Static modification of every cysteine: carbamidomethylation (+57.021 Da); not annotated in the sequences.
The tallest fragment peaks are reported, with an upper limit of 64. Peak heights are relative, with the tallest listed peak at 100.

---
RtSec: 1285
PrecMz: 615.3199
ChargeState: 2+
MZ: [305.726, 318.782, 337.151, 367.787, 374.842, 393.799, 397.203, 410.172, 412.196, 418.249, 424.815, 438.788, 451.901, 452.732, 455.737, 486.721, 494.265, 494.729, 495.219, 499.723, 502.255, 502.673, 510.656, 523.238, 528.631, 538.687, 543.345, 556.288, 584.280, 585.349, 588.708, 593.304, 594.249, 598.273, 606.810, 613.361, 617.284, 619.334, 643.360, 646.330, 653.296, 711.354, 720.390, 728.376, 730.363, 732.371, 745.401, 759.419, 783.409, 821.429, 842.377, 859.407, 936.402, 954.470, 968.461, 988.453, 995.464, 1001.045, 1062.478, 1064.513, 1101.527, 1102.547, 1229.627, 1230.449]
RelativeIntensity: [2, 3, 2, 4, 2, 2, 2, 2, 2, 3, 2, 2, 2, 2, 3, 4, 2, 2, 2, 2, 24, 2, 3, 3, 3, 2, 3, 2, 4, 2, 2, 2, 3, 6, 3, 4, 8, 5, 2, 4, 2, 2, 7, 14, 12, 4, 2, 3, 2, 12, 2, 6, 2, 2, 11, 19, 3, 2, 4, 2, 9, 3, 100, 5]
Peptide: KLEELDPETR (0.99)
Precursor mass error: -3.8 ppm; Explained intensity: 57%; Bond coverage: 7 of 9; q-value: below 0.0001; Protein match: Large ribosomal subunit protein mL54 (MRPL54, Q3MHJ5); Organism: Bos taurus; Neutral mass: 1228.625 Da; Residues the ladder does not order: P7-E8, T9-R10
Peak assignments: 494.73 = y8^2, 502.26 = y4, 606.81 = prec-NH3^2, 613.36 = b5, 617.28 = y5, 711.35 = b6-NH3, 728.38 = b6, 730.36 = y6, 842.38 = y7-NH3, 859.41 = y7, 954.47 = b8, 988.45 = y8, 1101.53 = y9, 1229.63 = prec
Likely interfering peptide: YVM[Oxidation]TTTTLER, 2+, precursor 615.80. Ions: 410.17 = b3, 619.33 = y5, 821.43 = y7, 968.46 = y8

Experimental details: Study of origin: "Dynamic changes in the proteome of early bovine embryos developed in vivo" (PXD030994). Source species: Bos taurus. Sample conditions: strain: Holstein (donor dams); material: pooled embryos; setting: developed in vivo; time: blastocyst. Proteolytic enzyme: trypsin. MS/MS acquired on timsTOF Pro.